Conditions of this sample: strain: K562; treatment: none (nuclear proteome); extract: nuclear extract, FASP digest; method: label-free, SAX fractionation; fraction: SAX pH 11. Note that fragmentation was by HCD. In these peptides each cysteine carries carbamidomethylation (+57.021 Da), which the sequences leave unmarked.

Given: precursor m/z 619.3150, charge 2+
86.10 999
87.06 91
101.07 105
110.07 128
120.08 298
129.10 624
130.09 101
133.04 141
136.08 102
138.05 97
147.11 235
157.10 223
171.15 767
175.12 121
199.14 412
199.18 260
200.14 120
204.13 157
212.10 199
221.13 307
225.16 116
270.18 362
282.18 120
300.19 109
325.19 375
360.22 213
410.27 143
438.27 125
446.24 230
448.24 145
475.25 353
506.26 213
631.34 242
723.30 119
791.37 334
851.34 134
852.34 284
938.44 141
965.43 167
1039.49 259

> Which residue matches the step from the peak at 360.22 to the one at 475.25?
The observed gap, 115.03, agrees with the residue mass of asparagine (N) with deamidation, 115.03.

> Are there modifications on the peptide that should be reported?
The answer is yes: deamidation on N8.

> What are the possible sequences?
VVTFCGVN[Deamidated]GVGK, secure, 99%

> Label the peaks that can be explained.
  147.11 y1
  204.13 y2
  360.22 y4
  475.25 y5
  631.34 y7
  791.37 y8
  938.44 y9
  1039.49 y10
  199.14 b2
  300.19 b3
  129.10 y1-H2O
  130.09 y1-NH3
  282.18 b3-H2O
  171.15 a2
  120.08 F immonium
  133.04 C(cam) immonium

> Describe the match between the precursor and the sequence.
m/z calculated: 619.3159. Resulting error: -1.5 ppm.